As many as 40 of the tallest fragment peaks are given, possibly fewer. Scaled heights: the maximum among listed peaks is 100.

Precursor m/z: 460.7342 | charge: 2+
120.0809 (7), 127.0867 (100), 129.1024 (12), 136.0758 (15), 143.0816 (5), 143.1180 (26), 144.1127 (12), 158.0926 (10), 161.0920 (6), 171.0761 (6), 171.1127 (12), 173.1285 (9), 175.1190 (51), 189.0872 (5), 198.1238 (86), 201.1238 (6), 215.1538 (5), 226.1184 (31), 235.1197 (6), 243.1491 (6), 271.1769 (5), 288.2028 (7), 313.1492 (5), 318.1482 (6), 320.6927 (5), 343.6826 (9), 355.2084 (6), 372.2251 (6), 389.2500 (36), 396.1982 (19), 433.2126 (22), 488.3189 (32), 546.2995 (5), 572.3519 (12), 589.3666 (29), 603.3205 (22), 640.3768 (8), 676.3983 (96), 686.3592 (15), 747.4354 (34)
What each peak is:
175.12 → y(1)
433.21 → y(4)
546.30 → y(5)
603.32 → y(6)
171.11 → b(2)
318.15 → b(3)
158.09 → y(1)-NH3
686.36 → y(7)-CH4SO
143.12 → a(2)
Interpretation: GIM[Oxidation]GIGSNR
Chance of being right: 95%
Mods: oxidation on M3; Elemental formula: C36H65N13O13S; Explained intensity: 21%; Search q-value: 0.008; Species: Echinicola pacifica

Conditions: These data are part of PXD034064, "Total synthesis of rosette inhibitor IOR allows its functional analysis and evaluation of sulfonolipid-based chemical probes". Enzymatic digestion was performed using trypsin.